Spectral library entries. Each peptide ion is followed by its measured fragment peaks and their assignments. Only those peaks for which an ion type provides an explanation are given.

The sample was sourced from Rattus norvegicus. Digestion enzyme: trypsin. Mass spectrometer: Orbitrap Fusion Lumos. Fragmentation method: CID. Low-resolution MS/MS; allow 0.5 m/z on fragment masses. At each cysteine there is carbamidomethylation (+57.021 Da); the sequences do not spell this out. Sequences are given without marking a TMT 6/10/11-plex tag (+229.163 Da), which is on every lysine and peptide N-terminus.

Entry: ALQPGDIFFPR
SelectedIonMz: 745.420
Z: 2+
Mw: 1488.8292
productMz: [301.18, 386.24, 414.33, 514.41, 542.37, 679.32, 680.24, 811.48, 812.32, 924.57, 948.51, 1059.60, 1071.68, 1076.56, 1189.67, 1218.66]
h: [10, 6, 19, 8, 46, 100, 9, 74, 9, 10, 65, 6, 10, 12, 16, 15]
ion: ["b1+", "a2+", "b2+", "a3+", "b3+", "y5+", "y5+ iso1", "b6+", "b6+ iso1", "b7+", "y8+", "y9-NH3+", "b8+", "y9+", "y10+", "b9+"]
P(correct): 99%

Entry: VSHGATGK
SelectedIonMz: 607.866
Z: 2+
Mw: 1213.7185
productMz: [301.16, 329.26, 376.34, 433.32, 443.74, 525.28, 534.34, 553.28, 554.22, 598.85, 662.41, 799.52, 886.48]
h: [8, 24, 10, 22, 6, 11, 24, 29, 6, 100, 58, 21, 52]
ion: ["a1+", "b1+", "y1+", "y2+", "y7++", "a3+", "y3+", "b3+", "b3+ iso1", "precursor-H2O++", "y5+", "y6+", "y7+"]
P(correct): 99%

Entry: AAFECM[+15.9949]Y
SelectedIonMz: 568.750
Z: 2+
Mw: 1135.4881
productMz: [182.08, 329.15, 372.29, 489.08, 490.03, 502.32, 503.35, 519.20, 520.39, 559.77, 618.13, 648.36, 649.29, 765.26, 808.40, 955.52]
h: [14, 35, 13, 44, 6, 31, 9, 25, 10, 100, 14, 51, 6, 12, 62, 61]
ion: ["y1+", "y2+", "b2+", "y3+", "y3+ iso1", "b3-NH3+", "b3-NH3+ iso1", "b3+", "b3+ iso1", "precursor-H2O++", "y4+", "b4+", "b4+ iso1", "y5+", "b5+", "b6+"]
P(correct): 99%